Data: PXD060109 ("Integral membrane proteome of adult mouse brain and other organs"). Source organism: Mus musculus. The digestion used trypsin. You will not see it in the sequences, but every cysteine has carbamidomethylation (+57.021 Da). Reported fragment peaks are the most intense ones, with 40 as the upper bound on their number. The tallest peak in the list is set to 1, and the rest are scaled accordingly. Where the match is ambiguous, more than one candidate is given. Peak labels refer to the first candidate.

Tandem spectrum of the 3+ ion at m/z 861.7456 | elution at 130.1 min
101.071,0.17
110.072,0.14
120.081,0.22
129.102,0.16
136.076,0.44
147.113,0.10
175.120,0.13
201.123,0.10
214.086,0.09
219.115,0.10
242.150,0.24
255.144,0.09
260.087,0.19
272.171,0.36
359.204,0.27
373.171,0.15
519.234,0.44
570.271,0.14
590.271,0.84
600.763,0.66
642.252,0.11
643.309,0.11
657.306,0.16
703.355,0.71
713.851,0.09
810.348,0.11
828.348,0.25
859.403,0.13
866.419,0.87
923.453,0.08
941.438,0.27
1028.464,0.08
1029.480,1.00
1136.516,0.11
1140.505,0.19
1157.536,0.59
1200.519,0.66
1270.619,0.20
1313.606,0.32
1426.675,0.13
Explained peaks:
175.120,y1 +R
272.171,y2 +P
359.204,y3 +S
519.234,y4 +C
590.271,y5 +A
703.355,y6 +L
866.419,y7 +Y
1029.480,y8 +Y
1157.536,y9 +Q
1270.619,y10 +L
642.252,b5
828.348,b7 +SV
941.438,b8 +L
1028.464,b9 +S
1200.519,b11 +GD
600.763,b11++
1313.606,b12 +I
657.306,b12++
1426.675,b13 +L
713.851,b13++
859.403,b15++ +QY
255.144,y2-NH3
1140.505,y9-NH3
570.271,y9-H2O++
810.348,b7-H2O
1136.516,b11-CH4SO
219.115,a2
201.123,internal LS
242.150,internal LQ
260.087,internal SGD
373.171,internal LSGD
101.071,immonium Q
110.072,immonium H
136.076,immonium Y
Rank 1: M(+15.99)VEEHSVLSGDILQYYLACSPR
Match confidence: 0.99
Close rivals: none close
Molecular formula: C112H175N29O37S2
Mass error: +0.2 ppm
Cleavages seen: 15 of 21
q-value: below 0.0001
Measured neutral mass: 2582.215 Da